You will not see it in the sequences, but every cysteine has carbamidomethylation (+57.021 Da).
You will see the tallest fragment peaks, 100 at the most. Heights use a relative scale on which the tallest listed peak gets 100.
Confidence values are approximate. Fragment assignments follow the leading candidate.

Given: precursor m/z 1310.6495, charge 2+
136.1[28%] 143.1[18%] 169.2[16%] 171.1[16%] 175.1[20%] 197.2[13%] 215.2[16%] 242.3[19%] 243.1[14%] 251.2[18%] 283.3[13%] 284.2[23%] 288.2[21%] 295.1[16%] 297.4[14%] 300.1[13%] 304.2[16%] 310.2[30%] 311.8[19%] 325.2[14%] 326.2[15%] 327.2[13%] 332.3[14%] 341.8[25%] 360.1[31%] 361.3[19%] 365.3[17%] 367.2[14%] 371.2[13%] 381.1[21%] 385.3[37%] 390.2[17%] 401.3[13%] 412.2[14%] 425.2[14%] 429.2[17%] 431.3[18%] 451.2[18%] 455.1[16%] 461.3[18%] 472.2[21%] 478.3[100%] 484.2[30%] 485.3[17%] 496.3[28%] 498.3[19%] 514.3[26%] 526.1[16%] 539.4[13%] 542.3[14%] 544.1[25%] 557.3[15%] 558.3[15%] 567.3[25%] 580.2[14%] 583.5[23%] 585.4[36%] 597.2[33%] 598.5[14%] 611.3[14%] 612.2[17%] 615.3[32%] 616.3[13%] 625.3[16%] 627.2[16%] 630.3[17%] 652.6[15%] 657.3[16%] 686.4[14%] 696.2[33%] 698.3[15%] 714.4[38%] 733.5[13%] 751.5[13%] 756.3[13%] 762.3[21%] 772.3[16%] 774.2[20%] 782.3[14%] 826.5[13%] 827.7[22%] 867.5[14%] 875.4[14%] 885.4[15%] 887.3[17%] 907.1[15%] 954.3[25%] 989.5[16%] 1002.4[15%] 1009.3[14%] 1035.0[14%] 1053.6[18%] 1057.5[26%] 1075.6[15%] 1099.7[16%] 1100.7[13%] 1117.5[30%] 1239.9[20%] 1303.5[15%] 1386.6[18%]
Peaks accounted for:
* 136.1 = imm(Y)
* 143.1 = a2+
* 171.1 = b2+
* 284.2 = b3+
* 310.2 = y2+
* 367.2 = b4-H2O+
* 385.3 = b4+
* 478.3 = y4+
* 496.3 = b5-H2O+
* 514.3 = b5+
* 557.3 = a6+
* 567.3 = b6-H2O+
* 585.4 = b6+
* 597.2 = y5-H2O+
* 615.3 = y5+
* 616.3 = y5+ isotope
* 652.6 = y11++
* 686.4 = a7+
* 714.4 = b7+
* 762.3 = y6+
* 875.4 = y7+
* 989.5 = y8+
* 1057.5 = b10+
* 1117.5 = y9+
* 1303.5 = y11+
Top hit: GLLTEAELDDIFSVQNLM(ox)HPAYK
Conf.: almost certain
Modifications: oxidation on M18
Formula: C117H182N28O38S
Calculated mass: 2619.2891 Da
Mass error: -1.8 ppm
Matched intensity: 34%
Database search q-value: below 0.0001
Stretches of unproven order: G1-L2, L8-D10, I11-F12, S13-V14, P20-A21, Y22-K23

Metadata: The sample: organism: Salmonella enterica serovar Typhimurium; material: cells; medium: M9CA medium with glucose. Proteolysis: trypsin. Instrument | Orbitrap Fusion Lumos. Low-resolution MS/MS; allow 0.5 m/z on fragment masses.